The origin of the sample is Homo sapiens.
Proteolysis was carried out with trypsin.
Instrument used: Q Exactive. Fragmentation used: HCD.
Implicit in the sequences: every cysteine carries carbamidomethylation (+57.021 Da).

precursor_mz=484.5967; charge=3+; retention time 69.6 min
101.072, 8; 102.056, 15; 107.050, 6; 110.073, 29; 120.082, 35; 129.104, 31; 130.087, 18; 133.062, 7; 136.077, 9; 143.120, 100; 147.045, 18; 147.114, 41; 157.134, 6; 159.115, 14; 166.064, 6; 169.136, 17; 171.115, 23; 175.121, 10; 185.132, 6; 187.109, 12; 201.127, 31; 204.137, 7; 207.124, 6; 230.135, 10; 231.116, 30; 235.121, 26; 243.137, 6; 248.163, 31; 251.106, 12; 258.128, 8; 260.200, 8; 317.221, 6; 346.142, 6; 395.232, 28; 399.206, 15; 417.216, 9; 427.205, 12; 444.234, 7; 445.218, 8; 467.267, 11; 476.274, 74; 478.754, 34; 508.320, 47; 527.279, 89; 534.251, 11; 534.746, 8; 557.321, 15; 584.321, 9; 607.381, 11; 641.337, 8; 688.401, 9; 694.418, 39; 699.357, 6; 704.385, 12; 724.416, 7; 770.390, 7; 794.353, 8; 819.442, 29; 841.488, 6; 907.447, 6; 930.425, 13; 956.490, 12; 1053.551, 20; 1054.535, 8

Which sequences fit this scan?
1. AVDIPHMDIEALK - 99%

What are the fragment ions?
102.056 immonium E; 110.073 immonium H; 129.104 y1-H2O; 130.087 y1-NH3; 143.120 a2; 147.114 y1; 171.115 b2; 260.200 y2; 478.754 y8^2; 527.279 y9^2; 641.337 y11^2; 688.401 y6; 819.442 y7; 956.490 y8; 1053.551 y9